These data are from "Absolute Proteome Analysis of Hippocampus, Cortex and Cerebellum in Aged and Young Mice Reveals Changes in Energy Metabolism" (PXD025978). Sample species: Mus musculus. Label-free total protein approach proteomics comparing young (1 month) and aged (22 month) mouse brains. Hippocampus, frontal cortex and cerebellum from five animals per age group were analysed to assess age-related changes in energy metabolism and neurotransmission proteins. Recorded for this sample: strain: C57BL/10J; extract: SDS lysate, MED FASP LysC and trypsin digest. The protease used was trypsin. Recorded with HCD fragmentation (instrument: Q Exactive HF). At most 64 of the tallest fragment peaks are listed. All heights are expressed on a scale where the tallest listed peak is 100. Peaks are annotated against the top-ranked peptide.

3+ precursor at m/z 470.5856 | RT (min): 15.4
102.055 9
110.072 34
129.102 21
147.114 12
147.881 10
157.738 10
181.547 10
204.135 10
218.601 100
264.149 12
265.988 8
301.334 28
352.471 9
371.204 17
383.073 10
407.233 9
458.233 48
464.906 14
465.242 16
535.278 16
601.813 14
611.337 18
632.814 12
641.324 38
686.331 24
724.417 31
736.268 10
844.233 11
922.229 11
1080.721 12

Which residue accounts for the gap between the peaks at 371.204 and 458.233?
Observed 87.029, residue mass 87.032, matched to serine (S).

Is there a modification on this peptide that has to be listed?
No modification to report.

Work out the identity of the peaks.
110.072 imm(H), 129.102 y1-H2O, 147.114 y1, 204.135 y2, 371.204 b3, 458.233 b4, 464.906 prec-NH3+++, 465.242 prec-NH3+++ isotope, 535.278 b9++, 611.337 y5, 686.331 b6, 724.417 y6

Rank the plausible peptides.
RVDSPMLNRHGK
Match probability: 99%

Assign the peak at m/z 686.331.
m/z 686.331 corresponds to b6, i.e. the first 6 residues (RVDSPM), charge 1+.

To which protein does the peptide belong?
Serine/threonine-protein kinase BRSK2 (Brsk2, Q69Z98), residues 365 to 376.

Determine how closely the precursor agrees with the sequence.
The mass error is -0.6 ppm, as the calculated m/z is 470.5859.

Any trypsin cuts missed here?
2, located after R1 and R9.